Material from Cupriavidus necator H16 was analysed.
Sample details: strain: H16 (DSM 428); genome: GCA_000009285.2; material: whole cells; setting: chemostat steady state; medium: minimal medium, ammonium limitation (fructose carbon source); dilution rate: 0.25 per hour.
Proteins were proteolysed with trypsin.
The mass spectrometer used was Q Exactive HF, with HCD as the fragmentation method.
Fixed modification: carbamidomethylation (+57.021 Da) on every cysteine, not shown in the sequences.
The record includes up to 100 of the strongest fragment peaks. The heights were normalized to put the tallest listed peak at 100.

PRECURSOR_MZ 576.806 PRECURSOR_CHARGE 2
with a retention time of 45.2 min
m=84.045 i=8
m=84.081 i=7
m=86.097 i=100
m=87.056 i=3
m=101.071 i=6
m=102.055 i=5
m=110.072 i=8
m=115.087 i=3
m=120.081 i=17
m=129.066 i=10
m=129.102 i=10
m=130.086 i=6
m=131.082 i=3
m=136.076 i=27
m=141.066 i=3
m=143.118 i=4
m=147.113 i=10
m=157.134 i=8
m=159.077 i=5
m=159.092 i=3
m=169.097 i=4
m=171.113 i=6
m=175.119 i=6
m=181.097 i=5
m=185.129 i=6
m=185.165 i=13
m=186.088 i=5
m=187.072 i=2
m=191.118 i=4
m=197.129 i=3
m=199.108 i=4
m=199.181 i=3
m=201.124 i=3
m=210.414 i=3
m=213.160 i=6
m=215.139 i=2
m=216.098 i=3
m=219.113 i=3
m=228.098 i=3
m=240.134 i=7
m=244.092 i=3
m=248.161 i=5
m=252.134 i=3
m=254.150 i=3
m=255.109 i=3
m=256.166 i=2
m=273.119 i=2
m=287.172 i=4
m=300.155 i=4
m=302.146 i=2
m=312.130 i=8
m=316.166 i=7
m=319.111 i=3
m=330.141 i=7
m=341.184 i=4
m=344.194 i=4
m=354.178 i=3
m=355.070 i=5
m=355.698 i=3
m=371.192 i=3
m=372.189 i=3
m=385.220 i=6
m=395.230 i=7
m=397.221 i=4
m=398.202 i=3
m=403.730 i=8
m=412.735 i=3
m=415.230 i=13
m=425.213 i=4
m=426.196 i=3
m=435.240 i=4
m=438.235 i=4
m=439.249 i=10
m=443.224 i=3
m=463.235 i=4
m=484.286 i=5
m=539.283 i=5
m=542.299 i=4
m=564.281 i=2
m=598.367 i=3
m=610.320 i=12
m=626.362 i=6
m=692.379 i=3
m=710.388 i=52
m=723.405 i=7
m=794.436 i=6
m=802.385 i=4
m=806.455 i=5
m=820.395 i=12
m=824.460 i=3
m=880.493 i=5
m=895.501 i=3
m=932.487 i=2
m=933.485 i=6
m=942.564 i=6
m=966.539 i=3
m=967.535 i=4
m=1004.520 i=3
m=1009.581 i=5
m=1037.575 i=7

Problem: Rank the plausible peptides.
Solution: AGGSGIPAFFTK - 99%

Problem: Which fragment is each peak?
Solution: 84.081 = Imm-K-NH3, 86.097 = Imm-L/I, 101.071 = a2, 120.081 = Imm-F, 129.066 = b2, 129.102 = y1-H2O, 130.086 = y1-NH3, 143.118 = GI-CO internal, 147.113 = y1, 169.097 = PA internal, 171.113 = GI internal, 186.088 = b3, 191.118 = AF-CO internal, 219.113 = AF internal, 248.161 = y2, 255.109 = b4-H2O, 273.119 = b4, 302.146 = a5, 312.130 = b5-H2O, 316.166 = PAF internal, 330.141 = b5, 355.698 = y6++, 395.230 = y3, 403.730 = y7-NH3++, 415.230 = a6, 425.213 = b6-H2O, 443.224 = b6, 463.235 = PAFF internal, 542.299 = y4, 564.281 = PAFFT internal, 692.379 = y6-H2O, 710.388 = y6, 880.493 = y8, 967.535 = y9

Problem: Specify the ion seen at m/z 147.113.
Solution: The ion y1 accounts for m/z 147.113: the last residue (K), charge 1+.

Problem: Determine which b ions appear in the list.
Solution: b2, b3, b4, b5 and b6.

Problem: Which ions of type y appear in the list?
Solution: y1, y2, y3, y4, y6, y8 and y9.